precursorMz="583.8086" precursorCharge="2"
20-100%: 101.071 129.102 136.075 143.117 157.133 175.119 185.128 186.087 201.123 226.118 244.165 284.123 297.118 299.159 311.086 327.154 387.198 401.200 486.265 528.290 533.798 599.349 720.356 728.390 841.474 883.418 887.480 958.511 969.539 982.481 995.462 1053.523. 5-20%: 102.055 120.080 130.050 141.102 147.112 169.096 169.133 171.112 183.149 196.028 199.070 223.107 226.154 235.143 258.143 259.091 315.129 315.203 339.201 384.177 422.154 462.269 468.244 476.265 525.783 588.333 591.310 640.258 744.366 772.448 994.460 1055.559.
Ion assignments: 147.112 -> y1 +K | 244.165 -> y2 +P | 315.203 -> y3 +A | 462.269 -> y4 +F | 591.310 -> y5 +E | 720.356 -> y6 +E | 883.418 -> y7 +Y | 982.481 -> y8 +V | 1053.523 -> y9 +A | 185.128 -> b2 +IA | 129.102 -> y1-H2O | 226.154 -> y2-H2O | 157.133 -> a2 | 422.154 -> internal YEE | 102.055 -> E immonium | 120.080 -> F immonium | 136.075 -> Y immonium
Call: IAVYEEFAPK (0.99)
PTMs: none; Calculated mass: 1165.6019 Da; Backbone bonds with an ion: 9 of 9; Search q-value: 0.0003; Species: Blautia producta

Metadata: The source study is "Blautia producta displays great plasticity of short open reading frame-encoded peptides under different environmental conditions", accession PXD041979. The sample under study is from Blautia producta ATCC 27340 = DSM 2950. Digestion was done with trypsin. How were the ions fragmented? By HCD.